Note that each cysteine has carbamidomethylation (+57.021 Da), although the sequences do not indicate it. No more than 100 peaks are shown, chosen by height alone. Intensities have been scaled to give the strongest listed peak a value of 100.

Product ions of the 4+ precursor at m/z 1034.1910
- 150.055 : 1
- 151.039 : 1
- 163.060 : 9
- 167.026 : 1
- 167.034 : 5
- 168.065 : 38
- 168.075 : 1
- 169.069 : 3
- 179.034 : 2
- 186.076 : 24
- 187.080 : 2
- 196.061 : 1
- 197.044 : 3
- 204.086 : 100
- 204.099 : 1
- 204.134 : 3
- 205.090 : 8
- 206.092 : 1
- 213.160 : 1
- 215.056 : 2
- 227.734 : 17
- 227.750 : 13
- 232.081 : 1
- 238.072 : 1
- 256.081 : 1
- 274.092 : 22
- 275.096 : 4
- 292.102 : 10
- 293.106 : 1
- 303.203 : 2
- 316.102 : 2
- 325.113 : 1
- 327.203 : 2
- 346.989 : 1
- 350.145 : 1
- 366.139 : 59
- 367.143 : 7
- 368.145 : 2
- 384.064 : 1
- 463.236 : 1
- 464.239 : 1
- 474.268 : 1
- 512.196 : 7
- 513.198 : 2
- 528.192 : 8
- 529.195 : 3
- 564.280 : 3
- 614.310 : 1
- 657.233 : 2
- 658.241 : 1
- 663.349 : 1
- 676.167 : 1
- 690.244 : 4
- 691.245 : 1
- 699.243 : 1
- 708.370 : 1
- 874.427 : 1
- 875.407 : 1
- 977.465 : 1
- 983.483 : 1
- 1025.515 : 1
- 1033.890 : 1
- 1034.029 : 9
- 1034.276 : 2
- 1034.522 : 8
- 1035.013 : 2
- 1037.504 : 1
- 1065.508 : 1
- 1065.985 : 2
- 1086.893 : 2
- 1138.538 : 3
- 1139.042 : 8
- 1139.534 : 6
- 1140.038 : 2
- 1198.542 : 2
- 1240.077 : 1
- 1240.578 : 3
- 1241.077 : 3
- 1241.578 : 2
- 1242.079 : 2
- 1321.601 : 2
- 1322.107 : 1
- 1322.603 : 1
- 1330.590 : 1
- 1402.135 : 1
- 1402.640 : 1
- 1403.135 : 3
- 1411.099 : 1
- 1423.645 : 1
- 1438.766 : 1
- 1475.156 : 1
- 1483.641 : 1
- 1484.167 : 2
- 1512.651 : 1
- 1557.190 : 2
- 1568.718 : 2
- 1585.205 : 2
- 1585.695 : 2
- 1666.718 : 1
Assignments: no ion series assigned
Best match: no peptide assigned
Observed mass: 4132.735 Da

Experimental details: Enzyme used for proteolysis: trypsin. MS2 fragmentation method: HCD.